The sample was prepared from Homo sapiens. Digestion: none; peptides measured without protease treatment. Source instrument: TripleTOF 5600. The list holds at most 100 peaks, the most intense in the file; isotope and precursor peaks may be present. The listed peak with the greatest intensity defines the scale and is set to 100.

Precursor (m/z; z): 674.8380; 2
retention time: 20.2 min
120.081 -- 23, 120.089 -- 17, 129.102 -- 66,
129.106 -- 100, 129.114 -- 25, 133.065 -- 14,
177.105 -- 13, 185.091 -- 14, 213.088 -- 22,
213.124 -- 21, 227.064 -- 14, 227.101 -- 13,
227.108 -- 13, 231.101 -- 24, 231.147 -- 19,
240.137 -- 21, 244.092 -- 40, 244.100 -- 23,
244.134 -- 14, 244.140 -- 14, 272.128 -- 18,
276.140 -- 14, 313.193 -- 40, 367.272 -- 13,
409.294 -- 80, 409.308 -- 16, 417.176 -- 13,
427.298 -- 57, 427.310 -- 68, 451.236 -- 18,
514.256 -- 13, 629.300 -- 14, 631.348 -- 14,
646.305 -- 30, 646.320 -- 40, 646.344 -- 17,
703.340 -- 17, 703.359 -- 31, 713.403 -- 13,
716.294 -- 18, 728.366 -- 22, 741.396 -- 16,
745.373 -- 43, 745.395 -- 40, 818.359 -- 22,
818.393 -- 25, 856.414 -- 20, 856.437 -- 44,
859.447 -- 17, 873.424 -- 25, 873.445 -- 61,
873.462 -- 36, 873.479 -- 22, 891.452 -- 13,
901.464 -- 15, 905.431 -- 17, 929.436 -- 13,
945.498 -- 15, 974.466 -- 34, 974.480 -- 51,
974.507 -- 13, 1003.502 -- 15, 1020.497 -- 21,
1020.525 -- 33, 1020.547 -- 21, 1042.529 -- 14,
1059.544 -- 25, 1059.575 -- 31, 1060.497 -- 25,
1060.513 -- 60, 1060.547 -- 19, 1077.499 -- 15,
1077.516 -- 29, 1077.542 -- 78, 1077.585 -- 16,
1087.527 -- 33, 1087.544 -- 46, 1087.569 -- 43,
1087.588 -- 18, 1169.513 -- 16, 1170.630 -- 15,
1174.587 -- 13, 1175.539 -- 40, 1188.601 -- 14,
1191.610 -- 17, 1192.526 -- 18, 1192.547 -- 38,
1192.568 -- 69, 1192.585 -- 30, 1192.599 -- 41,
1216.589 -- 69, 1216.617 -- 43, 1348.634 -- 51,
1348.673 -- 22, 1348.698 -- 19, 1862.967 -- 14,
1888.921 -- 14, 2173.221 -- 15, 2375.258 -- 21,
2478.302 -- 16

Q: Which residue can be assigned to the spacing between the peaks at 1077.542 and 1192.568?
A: Here the gap is 115.026, a match for aspartate (D) with its residue mass of 115.027.

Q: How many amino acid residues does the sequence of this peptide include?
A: 12 residues in total.

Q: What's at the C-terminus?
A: Asparagine, i.e. N.

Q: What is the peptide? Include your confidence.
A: GVDGFQVRDIEN
Chance of being right: 0.99
Lower-ranked matches: none in contention

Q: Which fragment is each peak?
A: y1 (133.07), y5 (646.32), y6 (745.37), y7 (873.45), y8 (1020.50), y9 (1077.54), y10 (1192.57), b3 (272.13), b7 (703.34), b8 (859.45), b9 (974.47), b10 (1087.54), b11 (1216.59), y2-H2O (244.09), y5-NH3 (629.30), y6-NH3 (728.37), y7-NH3 (856.41), y8-NH3 (1003.50), y9-H2O (1059.54), y9-NH3 (1060.51), y10-H2O (1174.59), y10-NH3 (1175.54), a2 (129.10), a3 (244.13), a10 (1059.58), a11 (1188.60), int. RDIE (514.26), Imm-F (120.08), Imm-R (129.11)